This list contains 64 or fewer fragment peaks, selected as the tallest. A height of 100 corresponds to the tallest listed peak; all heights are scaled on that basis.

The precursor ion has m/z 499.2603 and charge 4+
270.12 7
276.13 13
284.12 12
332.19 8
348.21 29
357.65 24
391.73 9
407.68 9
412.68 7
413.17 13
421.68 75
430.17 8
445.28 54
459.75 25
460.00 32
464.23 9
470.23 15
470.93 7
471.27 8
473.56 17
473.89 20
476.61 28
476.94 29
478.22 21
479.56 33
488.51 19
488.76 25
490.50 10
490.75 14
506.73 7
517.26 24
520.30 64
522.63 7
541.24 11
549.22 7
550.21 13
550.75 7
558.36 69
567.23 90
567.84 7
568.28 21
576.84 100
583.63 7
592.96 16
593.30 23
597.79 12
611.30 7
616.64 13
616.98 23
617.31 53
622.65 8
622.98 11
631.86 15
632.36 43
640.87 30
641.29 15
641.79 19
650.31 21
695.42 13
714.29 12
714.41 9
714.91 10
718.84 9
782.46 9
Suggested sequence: (carb)-DRDHFQLGSLSHLLNAK (confidence 0.60)
Observed mass: 1993.012 Da
Marked peaks: 276.13 int(FQ); 284.12 b4(2+); 332.19 y3; 348.21 y6(2+); 357.65 b5(2+); 391.73 y7(2+); 412.68 b6-H2O(2+); 413.17 b6-NH3(2+); 421.68 b6(2+); 430.17 b3; 445.28 y4; 459.75 y16(4+); 460.00 y16(4+) 13C; 476.61 y13(3+); 476.94 y13(3+) 13C; 478.22 b7(2+); 479.56 b12(3+); 506.73 b8(2+); 517.26 b13(3+); 520.30 y10(2+); 541.24 b9-H2O(2+); 549.22 b4-H2O; 550.21 b4-NH3; 558.36 y5; 567.23 b4; 567.84 y11-H2O(2+); 576.84 y11(2+); 592.96 b15(3+); 593.30 b15(3+) 13C; 597.79 b10-H2O(2+); 616.64 b16(3+); 616.98 b16(3+) 13C; 631.86 y12-H2O(2+); 632.36 y12-NH3(2+); 640.87 y12(2+); 650.31 b11(2+); 695.42 y6; 714.29 b5; 714.41 y13(2+); 714.91 y13(2+) 13C; 718.84 b12(2+); 782.46 y7

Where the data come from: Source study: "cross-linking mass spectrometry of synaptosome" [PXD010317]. Sample origin: Mus musculus. Sample conditions: run type: fraction series; strain: C57BL/6; material: hippocampus; extract: synaptosome fraction; treatment: DSSO cross-linking; fraction: SCX fraction 19. Digestion of the proteins employed trypsin. The fragmentation method was CID, and the measurements were made on LTQ Orbitrap Elite.